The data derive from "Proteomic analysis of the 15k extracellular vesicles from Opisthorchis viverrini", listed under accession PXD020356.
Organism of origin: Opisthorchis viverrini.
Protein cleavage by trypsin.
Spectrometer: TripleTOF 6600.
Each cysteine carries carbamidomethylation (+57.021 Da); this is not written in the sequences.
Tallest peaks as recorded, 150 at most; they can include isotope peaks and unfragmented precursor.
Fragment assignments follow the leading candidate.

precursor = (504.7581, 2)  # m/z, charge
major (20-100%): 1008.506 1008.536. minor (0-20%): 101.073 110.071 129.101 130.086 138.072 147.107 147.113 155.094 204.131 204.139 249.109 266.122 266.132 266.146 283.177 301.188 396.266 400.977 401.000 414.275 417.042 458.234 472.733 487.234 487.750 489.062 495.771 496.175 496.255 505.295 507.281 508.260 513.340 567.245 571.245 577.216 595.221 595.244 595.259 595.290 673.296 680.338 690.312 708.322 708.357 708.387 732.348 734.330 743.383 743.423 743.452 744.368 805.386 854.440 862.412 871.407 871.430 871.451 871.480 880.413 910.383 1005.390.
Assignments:
y1 +K 147.113
y2 +G 204.131
y3 +P 301.188
y4 +L 414.275
y5 +V 513.340
y7 +DD 743.383
y8 +Q 871.451
b2 +HQ 266.122
b4 +DD 496.175
b5 +V 595.244
b6 +L 708.322
b7 +P 805.386
b8 +G 862.412
y1-H2O 129.101
y1-NH3 130.086
y3-H2O 283.177
b6-H2O 690.312
prec 1008.506
immonium H 110.071
Assignment: HQDDVLPGK [very high]
Modified residues: none
Chemical formula: C43H69N13O15
Precursor error: -1.9 ppm
Share of listed intensity explained: 67%
Protein match: Uncharacterized protein (X801_02621, A0A1S8X4A9)
Taxon: Opisthorchis viverrini
Order taken from the database: none